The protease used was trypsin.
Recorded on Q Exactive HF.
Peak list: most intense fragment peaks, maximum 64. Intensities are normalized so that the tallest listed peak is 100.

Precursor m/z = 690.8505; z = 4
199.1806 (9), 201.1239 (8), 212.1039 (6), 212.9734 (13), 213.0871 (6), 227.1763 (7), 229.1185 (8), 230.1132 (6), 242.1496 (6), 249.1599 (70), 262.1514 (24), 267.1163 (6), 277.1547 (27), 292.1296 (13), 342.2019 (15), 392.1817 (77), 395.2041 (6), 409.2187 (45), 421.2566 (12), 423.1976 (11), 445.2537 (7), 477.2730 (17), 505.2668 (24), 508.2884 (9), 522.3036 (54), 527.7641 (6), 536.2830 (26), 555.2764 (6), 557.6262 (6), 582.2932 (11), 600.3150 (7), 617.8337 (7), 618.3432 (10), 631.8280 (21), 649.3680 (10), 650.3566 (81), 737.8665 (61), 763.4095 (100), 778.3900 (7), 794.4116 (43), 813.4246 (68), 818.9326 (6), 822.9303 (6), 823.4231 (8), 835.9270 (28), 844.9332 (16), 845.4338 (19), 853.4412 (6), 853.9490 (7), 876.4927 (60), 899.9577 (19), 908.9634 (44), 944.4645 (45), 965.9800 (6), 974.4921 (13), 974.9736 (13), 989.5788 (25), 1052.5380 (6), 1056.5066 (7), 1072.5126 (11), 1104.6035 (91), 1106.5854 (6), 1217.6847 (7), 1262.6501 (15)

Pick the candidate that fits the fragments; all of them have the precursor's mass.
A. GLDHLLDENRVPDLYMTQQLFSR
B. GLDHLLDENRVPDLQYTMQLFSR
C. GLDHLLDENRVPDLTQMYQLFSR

(C)

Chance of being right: 0.99
Fragment matches: 262.1514 = y2; 409.2187 = y3; 522.3036 = y4; 650.3566 = y5; 813.4246 = y6; 944.4645 = y7; 1056.5066 = y17++; 423.1976 = b4; 212.1039 = b4++; 536.2830 = b5; 649.3680 = b6; 582.2932 = b10++; 1262.6501 = b11; 631.8280 = b11++; 737.8665 = b13++; 794.4116 = b14++; 844.9332 = b15++; 908.9634 = b16++; 974.4921 = b17++; 527.7641 = y8-H2O++; 835.9270 = b15-H2O++; 899.9577 = b16-H2O++; 395.2041 = a4; 508.2884 = a5; 199.1806 = int LL-CO; 201.1239 = int LD-CO; 213.0871 = int PD; 227.1763 = int LL; 229.1185 = int LD; 230.1132 = int TQ; 242.1496 = int QL; 292.1296 = int YQ; 342.2019 = int LLD; 555.2764 = int PDLTQ; 845.4338 = b15++ iso1
Likely co-fragmented peptide: YLDLILNDFVR, 2+, precursor 690.88. Ions: 277.1547 = b2; 392.1817 = b3; 421.2566 = y3; 505.2668 = b4; 763.4095 = y6; 876.4927 = y7; 989.5788 = y8; 1104.6035 = y9; 1217.6847 = y10